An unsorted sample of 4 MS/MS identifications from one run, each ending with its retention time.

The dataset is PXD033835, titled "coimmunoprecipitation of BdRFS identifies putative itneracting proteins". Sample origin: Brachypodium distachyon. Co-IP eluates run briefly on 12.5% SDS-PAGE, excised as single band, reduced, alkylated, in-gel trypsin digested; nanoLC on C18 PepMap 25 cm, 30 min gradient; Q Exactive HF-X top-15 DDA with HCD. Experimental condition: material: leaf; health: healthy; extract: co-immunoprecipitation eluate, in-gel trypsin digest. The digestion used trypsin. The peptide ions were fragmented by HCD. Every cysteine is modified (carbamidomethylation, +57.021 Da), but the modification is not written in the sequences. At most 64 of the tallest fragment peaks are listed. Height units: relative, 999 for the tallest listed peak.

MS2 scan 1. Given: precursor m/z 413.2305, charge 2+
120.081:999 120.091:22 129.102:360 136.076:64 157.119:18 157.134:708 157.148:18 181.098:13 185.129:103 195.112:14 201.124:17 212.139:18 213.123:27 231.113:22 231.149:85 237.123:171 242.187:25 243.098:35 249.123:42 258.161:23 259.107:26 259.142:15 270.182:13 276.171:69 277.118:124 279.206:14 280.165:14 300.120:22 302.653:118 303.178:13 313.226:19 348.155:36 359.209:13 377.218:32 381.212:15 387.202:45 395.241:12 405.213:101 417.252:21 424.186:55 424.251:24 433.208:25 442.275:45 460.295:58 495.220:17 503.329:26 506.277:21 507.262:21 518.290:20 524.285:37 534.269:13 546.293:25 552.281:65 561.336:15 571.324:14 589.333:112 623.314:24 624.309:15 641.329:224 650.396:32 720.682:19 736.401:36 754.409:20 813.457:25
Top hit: AIKFEFA
Estimated probability: 0.99
Annotated peaks: [(120.081, "F immonium"), (157.134, "a2"), (185.129, "b2"), (237.123, "y2"), (242.187, "internal IK"), (249.123, "internal FE-28"), (259.107, "internal FE-18"), (276.171, "internal KF"), (277.118, "internal FE"), (313.226, "b3"), (348.155, "y3-18"), (387.202, "internal KFE-18"), (405.213, "internal KFE"), (424.186, "internal FEF"), (442.275, "b4-18"), (460.295, "b4"), (495.220, "y4-18"), (552.281, "internal KFEF"), (561.336, "a5"), (571.324, "b5-18"), (589.333, "b5"), (623.314, "y5-18"), (624.309, "y5-17"), (641.329, "y5"), (736.401, "b6"), (754.409, "y6")]
RT: 21.8 min

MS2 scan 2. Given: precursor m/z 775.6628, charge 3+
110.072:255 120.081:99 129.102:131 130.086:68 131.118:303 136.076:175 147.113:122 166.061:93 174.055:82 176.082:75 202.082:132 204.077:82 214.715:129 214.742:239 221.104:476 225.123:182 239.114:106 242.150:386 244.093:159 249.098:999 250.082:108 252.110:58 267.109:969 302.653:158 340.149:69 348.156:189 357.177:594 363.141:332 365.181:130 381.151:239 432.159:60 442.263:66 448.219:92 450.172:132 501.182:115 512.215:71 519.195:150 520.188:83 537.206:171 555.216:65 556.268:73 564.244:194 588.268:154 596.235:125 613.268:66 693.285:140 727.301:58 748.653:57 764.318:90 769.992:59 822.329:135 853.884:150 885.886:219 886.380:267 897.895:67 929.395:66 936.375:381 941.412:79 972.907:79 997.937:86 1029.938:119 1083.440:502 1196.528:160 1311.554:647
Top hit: EHNSSPGYYDGRYWTM(ox)W(diox)K
Estimated probability: 0.90
Annotated peaks: [(110.072, "H immonium"), (129.102, "y1-18"), (130.086, "y1-17"), (136.076, "Y immonium"), (147.113, "y1"), (202.082, "internal NS"), (239.114, "a2"), (249.098, "b2-18"), (252.110, "internal HN"), (267.109, "b2"), (348.156, "y2-17"), (363.141, "b3-18"), (365.181, "y2"), (381.151, "b3"), (448.219, "y3-64"), (450.172, "b4-18"), (512.215, "y3"), (537.206, "b5-18"), (555.216, "b5"), (556.268, "y8-64^2"), (588.268, "y8^2"), (596.235, "y4-17"), (613.268, "y4"), (727.301, "y10^2"), (769.992, "precursor-17^3"), (853.884, "y13-64^2"), (885.886, "y13^2"), (886.380, "y13^2 13C"), (929.395, "y14^2"), (972.907, "y15^2"), (997.937, "y16-64^2"), (1029.938, "y16^2")]
RT: 17.3 min

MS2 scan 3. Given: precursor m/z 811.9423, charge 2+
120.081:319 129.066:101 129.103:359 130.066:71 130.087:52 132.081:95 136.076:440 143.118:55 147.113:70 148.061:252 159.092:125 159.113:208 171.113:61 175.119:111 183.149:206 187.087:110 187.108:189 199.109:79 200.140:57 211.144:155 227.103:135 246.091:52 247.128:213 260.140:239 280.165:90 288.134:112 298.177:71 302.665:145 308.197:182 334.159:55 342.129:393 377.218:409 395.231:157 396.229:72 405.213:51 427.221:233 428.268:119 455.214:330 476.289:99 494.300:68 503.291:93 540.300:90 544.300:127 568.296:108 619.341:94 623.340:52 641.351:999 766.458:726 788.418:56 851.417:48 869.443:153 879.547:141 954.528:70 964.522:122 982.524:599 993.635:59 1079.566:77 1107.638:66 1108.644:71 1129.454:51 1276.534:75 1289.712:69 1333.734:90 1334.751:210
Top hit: KFETLSYLPPLSVE
Estimated probability: 0.99
Annotated peaks: [(120.081, "F immonium"), (136.076, "Y immonium"), (148.061, "y1"), (247.128, "y2"), (280.165, "internal PLS-18"), (298.177, "internal PLS"), (308.197, "internal LPP"), (334.159, "y3"), (377.218, "a3"), (395.231, "internal PPLS"), (405.213, "b3"), (494.300, "internal PPLSV"), (540.300, "b9^2"), (544.300, "y5"), (619.341, "b5"), (623.340, "y6-18"), (641.351, "y6"), (851.417, "b7-18"), (869.443, "b7"), (954.528, "a8"), (964.522, "b8-18"), (982.524, "b8"), (1079.566, "b9"), (1289.712, "b11")]
RT: 29.3 min

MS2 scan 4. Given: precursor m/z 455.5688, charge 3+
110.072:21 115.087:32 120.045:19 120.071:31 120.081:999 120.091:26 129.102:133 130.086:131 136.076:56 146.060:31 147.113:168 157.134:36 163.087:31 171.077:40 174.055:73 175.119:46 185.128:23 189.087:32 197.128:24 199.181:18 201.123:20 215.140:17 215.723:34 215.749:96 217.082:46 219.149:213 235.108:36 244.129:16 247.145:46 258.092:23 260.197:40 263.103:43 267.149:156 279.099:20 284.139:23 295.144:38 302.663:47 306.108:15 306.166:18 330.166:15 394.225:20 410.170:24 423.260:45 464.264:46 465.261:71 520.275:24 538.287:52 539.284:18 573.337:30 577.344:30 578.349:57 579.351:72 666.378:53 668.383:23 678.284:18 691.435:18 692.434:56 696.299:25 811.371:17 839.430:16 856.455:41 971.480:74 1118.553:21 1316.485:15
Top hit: VFFDW(kyn)KDYLK
Estimated probability: 0.90
Annotated peaks: [(120.081, "F immonium"), (129.102, "y1-18"), (130.086, "y1-17"), (136.076, "Y immonium"), (147.113, "y1"), (219.149, "a2"), (235.108, "internal FD-28"), (244.129, "internal KD"), (247.145, "b2"), (260.197, "y2"), (263.103, "internal FD"), (267.149, "internal FF-28"), (279.099, "internal DY"), (295.144, "internal FF"), (306.108, "internal DW(kyn)"), (410.170, "internal FFD"), (423.260, "y3"), (520.275, "y4-18"), (538.287, "y4"), (666.378, "y5"), (839.430, "y6-17"), (856.455, "y6"), (971.480, "y7"), (1118.553, "y8")]
RT: 24.8 min